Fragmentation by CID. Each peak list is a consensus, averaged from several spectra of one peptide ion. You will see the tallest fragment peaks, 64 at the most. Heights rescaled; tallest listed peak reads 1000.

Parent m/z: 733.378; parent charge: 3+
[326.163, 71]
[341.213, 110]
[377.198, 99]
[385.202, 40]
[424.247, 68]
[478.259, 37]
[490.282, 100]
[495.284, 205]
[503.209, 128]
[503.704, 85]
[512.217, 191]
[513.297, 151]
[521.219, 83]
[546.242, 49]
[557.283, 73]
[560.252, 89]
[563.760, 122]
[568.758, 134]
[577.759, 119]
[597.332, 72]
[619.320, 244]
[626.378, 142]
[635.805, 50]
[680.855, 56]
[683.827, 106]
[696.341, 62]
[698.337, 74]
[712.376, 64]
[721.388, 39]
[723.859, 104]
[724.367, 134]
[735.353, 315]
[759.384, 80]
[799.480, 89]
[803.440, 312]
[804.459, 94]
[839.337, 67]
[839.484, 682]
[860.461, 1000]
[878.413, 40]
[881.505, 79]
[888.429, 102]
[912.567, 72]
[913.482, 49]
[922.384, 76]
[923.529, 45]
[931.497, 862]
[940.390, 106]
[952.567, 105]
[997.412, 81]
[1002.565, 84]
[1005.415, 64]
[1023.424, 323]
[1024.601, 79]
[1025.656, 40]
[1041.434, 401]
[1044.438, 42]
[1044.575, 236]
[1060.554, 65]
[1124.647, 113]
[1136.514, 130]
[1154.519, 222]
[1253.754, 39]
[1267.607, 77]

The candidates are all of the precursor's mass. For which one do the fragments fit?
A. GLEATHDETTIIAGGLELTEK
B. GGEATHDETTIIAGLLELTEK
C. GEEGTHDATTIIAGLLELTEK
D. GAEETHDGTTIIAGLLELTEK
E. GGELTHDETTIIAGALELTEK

E.

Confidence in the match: 99%
Assigned peaks: 860.461 y8, 931.497 y9, 1041.434 b10, 1023.424 b10-H2O, 803.440 y7, 619.320 y5, 1044.575 y10, 1154.519 b11, 512.217 b10-H2O²⁺, 568.758 b11-H2O²⁺, 1136.514 b11-H2O, 577.759 b11²⁺, 940.390 b9, 490.282 y4, 377.198 y3, 521.219 b10²⁺, 1267.607 b12, 922.384 b9-H2O, 698.337 b14²⁺, 839.337 b8, 913.482 y9-H2O